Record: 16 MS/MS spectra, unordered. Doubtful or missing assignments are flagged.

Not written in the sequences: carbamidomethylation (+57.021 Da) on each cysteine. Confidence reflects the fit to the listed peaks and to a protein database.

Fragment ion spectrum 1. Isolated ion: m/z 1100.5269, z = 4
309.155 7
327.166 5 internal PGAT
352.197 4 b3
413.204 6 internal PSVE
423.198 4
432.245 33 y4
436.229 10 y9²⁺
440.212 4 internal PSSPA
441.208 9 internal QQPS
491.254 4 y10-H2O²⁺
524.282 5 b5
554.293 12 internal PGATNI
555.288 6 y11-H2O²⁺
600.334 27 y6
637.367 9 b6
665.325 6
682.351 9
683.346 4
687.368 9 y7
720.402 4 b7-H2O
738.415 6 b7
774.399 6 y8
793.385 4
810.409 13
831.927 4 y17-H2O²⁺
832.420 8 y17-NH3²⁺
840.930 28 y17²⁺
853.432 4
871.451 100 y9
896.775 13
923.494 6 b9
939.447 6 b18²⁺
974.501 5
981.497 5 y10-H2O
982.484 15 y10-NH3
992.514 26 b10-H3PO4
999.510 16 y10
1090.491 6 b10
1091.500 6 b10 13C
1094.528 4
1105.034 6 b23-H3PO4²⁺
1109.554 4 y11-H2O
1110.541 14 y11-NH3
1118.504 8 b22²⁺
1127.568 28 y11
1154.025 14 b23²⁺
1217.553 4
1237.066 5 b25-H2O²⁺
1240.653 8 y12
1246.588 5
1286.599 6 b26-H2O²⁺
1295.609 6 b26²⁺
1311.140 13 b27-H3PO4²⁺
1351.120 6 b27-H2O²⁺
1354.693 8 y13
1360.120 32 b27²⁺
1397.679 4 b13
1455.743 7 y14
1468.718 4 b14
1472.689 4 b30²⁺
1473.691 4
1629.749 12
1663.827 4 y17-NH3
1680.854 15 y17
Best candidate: IHTTALTGQS(+79.97)PPLASGHQGEGDAPSVEPGATNIQQPSSPAPSTK
Certainty: 98%

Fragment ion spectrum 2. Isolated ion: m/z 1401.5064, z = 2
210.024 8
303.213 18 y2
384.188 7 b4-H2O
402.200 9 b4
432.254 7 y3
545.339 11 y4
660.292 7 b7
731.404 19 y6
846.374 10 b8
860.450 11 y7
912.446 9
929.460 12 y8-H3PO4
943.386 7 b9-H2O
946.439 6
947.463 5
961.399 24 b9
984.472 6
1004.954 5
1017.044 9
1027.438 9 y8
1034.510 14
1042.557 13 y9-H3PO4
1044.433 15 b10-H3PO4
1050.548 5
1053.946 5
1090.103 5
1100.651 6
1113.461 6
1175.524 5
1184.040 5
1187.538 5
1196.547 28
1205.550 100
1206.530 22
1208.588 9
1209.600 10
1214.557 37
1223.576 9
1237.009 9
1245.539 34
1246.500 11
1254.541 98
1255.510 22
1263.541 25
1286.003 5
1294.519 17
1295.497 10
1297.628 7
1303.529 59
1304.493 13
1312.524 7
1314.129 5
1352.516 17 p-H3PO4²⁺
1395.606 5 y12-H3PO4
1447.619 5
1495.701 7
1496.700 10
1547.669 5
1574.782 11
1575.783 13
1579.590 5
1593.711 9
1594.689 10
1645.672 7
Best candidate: TGKDSGNWDT(+79.97)S(+79.97)GS(+79.97)ELS(+79.97)EGELEKR
Certainty: 99%

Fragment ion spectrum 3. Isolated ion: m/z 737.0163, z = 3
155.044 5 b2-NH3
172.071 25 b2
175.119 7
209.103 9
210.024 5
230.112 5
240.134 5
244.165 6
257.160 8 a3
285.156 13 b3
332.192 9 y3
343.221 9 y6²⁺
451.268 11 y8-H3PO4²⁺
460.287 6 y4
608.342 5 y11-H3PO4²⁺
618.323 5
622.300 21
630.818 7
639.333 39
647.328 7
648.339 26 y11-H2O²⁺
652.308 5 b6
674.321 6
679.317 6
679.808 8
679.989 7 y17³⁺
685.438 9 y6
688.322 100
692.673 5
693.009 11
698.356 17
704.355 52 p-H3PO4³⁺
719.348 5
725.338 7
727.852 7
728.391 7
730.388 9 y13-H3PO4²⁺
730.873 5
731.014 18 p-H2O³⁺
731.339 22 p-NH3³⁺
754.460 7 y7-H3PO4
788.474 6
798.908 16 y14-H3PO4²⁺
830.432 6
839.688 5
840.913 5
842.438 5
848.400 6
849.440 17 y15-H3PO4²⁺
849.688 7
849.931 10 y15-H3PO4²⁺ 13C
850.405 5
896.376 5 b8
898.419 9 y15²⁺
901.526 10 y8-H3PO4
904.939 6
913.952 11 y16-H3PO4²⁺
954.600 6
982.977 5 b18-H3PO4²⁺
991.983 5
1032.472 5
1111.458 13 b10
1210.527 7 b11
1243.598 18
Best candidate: GNLETHEDSQVFS(+79.97)PKKGQK
Certainty: 99%

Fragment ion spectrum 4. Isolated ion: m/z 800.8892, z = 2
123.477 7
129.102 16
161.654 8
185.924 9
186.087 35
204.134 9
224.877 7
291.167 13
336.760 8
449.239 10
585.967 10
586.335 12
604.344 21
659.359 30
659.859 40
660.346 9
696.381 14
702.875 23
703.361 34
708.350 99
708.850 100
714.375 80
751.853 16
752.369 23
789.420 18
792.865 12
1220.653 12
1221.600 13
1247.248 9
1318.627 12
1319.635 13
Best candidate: no confident match

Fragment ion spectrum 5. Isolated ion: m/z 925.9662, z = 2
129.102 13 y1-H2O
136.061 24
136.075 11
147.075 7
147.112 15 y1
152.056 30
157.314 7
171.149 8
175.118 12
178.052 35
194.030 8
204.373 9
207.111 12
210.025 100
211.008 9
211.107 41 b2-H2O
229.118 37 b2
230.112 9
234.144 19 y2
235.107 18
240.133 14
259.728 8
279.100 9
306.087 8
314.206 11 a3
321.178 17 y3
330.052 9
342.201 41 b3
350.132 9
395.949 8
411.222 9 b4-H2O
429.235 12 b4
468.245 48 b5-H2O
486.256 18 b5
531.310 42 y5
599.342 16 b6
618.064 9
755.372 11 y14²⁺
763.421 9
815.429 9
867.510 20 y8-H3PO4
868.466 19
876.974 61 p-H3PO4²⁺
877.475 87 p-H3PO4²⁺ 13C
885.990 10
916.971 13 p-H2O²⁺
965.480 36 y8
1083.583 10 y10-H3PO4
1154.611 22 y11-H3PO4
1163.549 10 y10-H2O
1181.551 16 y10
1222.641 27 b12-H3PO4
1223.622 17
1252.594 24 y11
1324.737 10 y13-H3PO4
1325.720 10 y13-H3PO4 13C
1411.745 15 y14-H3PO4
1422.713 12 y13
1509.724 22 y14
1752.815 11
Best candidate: (+42.01)-SVLSGLASEPRT(+79.97)PLSSK
Certainty: 99%

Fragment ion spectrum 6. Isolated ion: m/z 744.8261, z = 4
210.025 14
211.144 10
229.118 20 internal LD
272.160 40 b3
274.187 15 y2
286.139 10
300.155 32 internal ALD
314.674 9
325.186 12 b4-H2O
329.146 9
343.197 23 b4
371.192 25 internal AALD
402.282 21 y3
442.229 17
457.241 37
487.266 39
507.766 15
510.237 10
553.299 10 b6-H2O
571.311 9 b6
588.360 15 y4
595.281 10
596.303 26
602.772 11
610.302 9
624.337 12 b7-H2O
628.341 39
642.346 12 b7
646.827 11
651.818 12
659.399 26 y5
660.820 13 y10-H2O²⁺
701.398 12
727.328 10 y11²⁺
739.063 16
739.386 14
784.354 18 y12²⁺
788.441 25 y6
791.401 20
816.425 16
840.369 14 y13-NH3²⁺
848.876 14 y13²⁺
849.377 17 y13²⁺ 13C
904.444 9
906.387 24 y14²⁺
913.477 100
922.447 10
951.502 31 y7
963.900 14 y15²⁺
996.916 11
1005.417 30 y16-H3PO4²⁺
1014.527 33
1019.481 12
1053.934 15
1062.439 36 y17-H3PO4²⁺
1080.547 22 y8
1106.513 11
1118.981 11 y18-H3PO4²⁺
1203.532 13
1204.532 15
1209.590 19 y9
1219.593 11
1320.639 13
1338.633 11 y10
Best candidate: SLAALDALNT(+79.97)DDENDEEEYEAWKVR
Certainty: 99%

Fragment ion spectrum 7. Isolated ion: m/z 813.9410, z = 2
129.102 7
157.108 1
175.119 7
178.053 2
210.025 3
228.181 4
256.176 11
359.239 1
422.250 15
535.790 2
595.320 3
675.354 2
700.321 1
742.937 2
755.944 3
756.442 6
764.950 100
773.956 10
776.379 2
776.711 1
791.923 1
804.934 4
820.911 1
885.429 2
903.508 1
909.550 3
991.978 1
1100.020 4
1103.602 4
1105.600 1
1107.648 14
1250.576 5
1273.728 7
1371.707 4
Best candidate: unidentified

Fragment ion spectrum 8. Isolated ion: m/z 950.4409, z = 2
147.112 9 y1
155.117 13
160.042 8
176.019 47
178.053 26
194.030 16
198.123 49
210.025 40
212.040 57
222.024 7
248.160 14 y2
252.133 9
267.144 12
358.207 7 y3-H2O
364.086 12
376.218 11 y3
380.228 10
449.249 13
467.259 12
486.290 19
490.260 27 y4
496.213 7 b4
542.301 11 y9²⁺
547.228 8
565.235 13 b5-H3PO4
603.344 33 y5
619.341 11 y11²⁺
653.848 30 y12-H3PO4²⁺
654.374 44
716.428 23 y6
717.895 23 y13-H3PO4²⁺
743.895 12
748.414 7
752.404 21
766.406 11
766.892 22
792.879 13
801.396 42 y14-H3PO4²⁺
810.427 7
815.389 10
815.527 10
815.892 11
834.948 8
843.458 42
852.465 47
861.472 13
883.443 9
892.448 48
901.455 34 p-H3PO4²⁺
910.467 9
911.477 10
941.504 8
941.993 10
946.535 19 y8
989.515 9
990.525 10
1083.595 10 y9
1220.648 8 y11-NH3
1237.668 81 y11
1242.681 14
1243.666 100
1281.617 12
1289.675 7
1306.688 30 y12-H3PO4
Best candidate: ISS(+79.97)KS(+79.97)PGHMVILNQTK
Certainty: 80%
Other contenders: IS(+79.97)SKS(+79.97)PGHMVILNQTK (prob. 20%)
Localization is not certain.

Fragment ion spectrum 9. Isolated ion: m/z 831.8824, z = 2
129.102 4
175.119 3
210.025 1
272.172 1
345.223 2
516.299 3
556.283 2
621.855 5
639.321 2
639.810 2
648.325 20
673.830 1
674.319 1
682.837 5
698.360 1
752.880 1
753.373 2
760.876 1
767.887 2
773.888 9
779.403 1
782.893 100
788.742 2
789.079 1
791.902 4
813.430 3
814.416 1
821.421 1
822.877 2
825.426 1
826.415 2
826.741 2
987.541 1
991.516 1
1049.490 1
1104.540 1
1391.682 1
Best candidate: unknown

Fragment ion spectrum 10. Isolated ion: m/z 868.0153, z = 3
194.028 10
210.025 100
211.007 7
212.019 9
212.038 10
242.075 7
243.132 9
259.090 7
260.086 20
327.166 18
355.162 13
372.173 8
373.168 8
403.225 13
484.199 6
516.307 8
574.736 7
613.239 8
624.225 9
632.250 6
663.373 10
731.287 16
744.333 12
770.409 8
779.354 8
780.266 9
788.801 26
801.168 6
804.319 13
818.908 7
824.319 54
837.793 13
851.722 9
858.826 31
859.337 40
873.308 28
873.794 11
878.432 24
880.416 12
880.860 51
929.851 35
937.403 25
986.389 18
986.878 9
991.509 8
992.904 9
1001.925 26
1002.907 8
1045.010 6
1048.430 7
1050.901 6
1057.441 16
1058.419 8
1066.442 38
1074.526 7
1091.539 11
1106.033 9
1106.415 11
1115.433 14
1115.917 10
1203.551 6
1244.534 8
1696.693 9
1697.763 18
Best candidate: no reliable match

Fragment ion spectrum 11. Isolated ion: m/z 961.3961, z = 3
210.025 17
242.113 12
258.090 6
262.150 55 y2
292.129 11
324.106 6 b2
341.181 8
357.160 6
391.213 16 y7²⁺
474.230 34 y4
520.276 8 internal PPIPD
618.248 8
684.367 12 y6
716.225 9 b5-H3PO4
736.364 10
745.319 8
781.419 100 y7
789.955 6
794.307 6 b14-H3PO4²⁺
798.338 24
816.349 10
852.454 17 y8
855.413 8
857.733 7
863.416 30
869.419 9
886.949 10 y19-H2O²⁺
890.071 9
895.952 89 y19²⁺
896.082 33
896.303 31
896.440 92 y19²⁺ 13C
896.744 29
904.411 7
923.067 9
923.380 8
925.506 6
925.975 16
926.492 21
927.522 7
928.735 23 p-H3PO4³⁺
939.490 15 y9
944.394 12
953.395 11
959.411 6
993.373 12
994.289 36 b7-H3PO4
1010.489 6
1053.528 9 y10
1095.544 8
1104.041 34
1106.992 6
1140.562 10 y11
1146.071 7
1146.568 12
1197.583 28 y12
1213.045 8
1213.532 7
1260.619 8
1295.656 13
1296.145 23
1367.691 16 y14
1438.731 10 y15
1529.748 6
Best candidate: S(+79.97)RS(+79.97)RS(+79.97)PT(+79.97)PPSAAGLGSNSAPPIPDSR
Certainty: 80%
Other contenders: S(+79.97)RS(+79.97)RS(+79.97)PTPPS(+79.97)AAGLGSNSAPPIPDSR (prob. 10%)
Localization is not certain.

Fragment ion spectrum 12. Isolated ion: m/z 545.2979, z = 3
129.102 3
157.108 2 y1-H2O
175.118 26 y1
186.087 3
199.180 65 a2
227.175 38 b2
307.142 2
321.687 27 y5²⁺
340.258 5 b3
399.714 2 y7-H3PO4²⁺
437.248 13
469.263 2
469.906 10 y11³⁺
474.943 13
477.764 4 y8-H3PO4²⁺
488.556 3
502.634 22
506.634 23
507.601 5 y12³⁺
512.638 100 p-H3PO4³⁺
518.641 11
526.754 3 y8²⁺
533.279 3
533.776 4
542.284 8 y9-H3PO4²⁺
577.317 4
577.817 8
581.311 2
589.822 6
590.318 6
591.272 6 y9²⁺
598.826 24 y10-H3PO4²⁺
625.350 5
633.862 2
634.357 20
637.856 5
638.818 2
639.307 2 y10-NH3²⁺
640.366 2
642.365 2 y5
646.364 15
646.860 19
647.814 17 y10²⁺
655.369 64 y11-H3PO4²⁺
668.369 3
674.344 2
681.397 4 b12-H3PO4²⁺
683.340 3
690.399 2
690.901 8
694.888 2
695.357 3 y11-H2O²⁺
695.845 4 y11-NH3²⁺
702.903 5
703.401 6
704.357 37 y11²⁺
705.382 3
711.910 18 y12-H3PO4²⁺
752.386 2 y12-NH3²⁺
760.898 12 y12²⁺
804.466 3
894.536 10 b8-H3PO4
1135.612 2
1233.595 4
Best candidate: LLLLERSS(+79.97)PVRDR
Certainty: 75%
Other contenders: LLLLERS(+79.97)SPVRDR (prob. 25%)
Localization is not certain.

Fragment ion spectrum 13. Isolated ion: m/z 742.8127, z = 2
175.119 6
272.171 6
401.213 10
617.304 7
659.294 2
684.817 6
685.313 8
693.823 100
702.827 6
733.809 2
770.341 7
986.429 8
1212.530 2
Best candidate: not identified

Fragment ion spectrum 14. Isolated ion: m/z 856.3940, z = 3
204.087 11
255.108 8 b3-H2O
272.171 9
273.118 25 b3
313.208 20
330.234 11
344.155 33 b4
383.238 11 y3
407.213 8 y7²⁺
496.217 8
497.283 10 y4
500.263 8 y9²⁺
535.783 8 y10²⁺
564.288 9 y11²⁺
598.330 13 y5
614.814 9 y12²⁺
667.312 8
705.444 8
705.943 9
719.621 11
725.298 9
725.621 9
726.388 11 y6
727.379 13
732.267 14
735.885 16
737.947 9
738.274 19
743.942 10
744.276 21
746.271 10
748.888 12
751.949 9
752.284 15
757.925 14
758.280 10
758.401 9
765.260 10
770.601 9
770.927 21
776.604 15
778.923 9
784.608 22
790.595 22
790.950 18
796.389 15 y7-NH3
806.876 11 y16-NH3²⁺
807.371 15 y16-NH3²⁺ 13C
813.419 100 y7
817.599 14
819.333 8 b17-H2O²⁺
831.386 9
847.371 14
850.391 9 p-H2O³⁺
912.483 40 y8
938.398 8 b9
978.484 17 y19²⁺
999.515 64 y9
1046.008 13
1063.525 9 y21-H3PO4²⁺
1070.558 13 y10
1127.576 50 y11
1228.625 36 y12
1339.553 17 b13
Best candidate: ASNAST(+79.97)PTKGNTETGASVSQTNHVK
Certainty: 70%
Other contenders: ASNAS(+79.97)TPTKGNTETGASVSQTNHVK (prob. 25%)
Localization is not certain.

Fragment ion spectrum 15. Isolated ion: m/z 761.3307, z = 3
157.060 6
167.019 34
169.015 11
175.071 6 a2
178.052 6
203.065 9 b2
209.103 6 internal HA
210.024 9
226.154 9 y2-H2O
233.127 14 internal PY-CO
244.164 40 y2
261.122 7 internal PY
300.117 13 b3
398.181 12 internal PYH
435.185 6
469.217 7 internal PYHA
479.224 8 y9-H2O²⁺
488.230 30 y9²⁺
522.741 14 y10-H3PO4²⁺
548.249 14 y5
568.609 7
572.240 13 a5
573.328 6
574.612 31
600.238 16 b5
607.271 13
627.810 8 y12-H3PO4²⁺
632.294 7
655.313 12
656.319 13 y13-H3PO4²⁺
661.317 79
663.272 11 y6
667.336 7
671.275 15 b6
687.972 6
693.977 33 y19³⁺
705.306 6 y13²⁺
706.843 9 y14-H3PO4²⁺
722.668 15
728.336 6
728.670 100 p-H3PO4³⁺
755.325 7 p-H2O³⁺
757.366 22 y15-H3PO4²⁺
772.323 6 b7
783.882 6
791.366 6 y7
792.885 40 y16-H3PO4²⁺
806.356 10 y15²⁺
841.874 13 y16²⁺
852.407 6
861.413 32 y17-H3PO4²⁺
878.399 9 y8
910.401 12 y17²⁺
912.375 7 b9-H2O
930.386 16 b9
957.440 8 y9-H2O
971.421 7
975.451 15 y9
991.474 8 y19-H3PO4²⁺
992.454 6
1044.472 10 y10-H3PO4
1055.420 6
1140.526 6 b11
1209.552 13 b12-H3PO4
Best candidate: SDPYHATTGPLS(+79.97)PSKDCGSPK
Certainty: 99%

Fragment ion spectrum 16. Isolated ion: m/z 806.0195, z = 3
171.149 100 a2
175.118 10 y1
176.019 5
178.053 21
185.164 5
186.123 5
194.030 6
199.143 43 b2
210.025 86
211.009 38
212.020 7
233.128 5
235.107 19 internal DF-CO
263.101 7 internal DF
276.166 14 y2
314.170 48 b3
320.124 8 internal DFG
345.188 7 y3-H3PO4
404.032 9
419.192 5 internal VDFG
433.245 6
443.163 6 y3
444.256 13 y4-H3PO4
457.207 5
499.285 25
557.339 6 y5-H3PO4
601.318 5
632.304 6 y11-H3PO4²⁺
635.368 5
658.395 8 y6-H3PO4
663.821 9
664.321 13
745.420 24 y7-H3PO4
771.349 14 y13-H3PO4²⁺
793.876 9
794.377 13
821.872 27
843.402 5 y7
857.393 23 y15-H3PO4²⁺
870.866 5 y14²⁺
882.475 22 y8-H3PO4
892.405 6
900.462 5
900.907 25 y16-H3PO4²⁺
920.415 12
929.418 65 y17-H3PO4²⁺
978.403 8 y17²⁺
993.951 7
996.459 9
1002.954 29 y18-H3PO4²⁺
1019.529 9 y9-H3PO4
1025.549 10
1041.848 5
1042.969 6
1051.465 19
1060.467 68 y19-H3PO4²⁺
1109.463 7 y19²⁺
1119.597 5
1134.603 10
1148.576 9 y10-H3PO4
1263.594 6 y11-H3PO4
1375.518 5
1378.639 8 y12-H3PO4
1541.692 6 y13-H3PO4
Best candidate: VVDFGSATYDDEHHSTLVS(+79.97)TR
Certainty: 95%

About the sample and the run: The biological source of the sample is Mus musculus. The study asks how the transcription factor E2F6, a PRC1.6 subunit, targets DNA methylation silencing to germline genes in early mouse embryonic development. For the proteomics part, anti-HA immunoprecipitations from nuclear extracts of mouse embryonic stem cells stably expressing 3xHA-E2F6 were compared with immunoprecipitations from untransfected control cells to identify E2F6 interaction partners. Measurements were performed with Q Exactive Plus as the instrument.